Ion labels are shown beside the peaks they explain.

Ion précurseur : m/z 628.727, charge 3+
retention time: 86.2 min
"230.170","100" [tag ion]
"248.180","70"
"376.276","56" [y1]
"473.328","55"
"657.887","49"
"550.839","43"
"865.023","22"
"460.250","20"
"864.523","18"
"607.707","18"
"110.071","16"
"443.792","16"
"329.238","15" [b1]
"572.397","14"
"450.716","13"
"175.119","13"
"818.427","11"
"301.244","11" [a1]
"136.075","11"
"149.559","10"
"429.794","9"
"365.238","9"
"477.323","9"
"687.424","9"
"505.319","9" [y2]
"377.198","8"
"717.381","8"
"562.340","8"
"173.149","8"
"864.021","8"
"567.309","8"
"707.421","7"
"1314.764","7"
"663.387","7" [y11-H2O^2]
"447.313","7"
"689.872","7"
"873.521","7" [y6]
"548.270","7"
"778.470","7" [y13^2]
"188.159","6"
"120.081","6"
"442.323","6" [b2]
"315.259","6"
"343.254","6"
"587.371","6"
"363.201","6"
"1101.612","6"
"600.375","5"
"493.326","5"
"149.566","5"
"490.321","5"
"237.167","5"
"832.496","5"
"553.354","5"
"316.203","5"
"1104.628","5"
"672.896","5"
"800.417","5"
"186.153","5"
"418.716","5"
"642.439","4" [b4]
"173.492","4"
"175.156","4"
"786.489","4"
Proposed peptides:
1. [TMT6plex]-VLVTVGGRPGLTEK[TMT6plex] (good, 90%)
Molecular formula: C79[13C]8H152N20[15N]2O23; Calculated mass: 1883.1610 Da; Cleavages seen: 6 of 13; Protein: Kelch-like protein 31 (KLHL31, A0A8D1QUD8); Protein positions: 317-330; Species: Sus scrofa; Measured neutral mass: 1883.159 Da; Order taken from the database: V3-T4, V5-R8, P9-T12
Apparently also in the isolation window: [TMT6plex]-IK[TMT6plex]GEVDVDVPK[TMT6plex]/3 at m/z 629.39, with y2 473.328 | y3 572.397 | y4 687.424 | y5 786.489 | b8 1314.764

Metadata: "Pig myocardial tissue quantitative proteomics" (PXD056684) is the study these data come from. Source organism: Sus scrofa domesticus. Recorded for this sample: strain: Large White; material: myocardial tissue. Protease for the digest: trypsin. Instrument: Orbitrap Fusion, HCD.